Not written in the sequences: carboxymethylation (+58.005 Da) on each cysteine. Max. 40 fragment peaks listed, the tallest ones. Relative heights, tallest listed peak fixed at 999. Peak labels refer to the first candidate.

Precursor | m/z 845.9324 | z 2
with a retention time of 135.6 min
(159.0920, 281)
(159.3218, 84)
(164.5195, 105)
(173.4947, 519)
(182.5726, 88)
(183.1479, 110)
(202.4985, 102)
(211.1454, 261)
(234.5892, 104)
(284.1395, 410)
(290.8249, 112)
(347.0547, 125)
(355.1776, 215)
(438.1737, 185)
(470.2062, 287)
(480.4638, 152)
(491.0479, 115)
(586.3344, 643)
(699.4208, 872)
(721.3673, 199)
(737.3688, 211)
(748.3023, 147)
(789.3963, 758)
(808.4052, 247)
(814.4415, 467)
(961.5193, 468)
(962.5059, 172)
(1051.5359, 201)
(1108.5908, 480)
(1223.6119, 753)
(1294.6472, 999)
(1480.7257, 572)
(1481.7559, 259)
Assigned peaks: y5 = 586.3344; y6 +L = 699.4208; y7 +D = 814.4415; y8 +F = 961.5193; y9 +F = 1108.5908; y10 +D = 1223.6119; y11 +A = 1294.6472; y12 +W = 1480.7257; y13++ +P = 789.3963; b2 +IP = 211.1454; a2 = 183.1479; int PW = 284.1395; int PWA = 355.1776; int PWAD = 470.2062; immonium W = 159.0920
Peptide candidates:
1. IPWADFFDLPSLNR	0.99
Elemental formula: C81H115N19O21; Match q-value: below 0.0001; Stretches of unproven order: P10-R14

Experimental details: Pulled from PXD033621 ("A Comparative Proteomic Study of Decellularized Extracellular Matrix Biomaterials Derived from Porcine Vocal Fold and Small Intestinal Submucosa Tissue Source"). The sample derives from Sus scrofa. Recorded for this sample: material: vocal fold; treatment: decellularized. For digestion, trypsin was used. These spectra were measured on Orbitrap Fusion.